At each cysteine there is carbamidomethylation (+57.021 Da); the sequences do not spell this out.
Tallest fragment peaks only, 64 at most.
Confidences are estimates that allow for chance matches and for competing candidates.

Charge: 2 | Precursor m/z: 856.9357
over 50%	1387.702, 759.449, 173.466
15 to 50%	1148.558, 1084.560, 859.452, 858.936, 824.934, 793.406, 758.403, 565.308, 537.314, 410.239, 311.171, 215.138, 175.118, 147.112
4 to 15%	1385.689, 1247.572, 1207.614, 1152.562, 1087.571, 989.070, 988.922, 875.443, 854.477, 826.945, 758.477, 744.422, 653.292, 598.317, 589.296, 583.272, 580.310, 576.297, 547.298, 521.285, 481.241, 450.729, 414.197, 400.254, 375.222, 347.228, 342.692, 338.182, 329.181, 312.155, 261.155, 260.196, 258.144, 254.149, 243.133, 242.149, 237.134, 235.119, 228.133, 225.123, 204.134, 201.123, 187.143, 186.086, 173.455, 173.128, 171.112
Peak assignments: y1 +K at 147.112, y2 +G at 204.134, y3 +G at 261.155, y7 at 653.292, y12 at 1148.558, b3 +AGV at 228.133, b4 +T at 329.181, b6 +VH at 565.308, y7-CH4SO at 589.296, y12-CH4SO at 1084.560, b4-H2O at 311.171, b5-H2O at 410.239, b6-H2O at 547.298, a6 at 537.314, p-CH4SO²⁺ at 824.934, int GVT at 258.144, int TVH at 338.182
Likeliest peptide: AGVTVHPVIADSGTM(+15.99)GGK
Estimated confidence: strong
Mods: oxidation on M15 | Calculated monoisotopic mass: 1711.8563 Da | Precursor mass error: +0.3 ppm | Intensity explained: 32% | Backbone bonds with an ion: 7 of 17 | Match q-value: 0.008 | Observed mass: 1711.857 Da | Residues the ladder does not order: A1-V3, V5-H6, P7-D11, S12-M15

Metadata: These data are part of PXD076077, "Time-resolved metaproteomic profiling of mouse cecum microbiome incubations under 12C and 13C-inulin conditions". Protein cleavage by trypsin. Spectra from Orbitrap Fusion, fragmentation method HCD.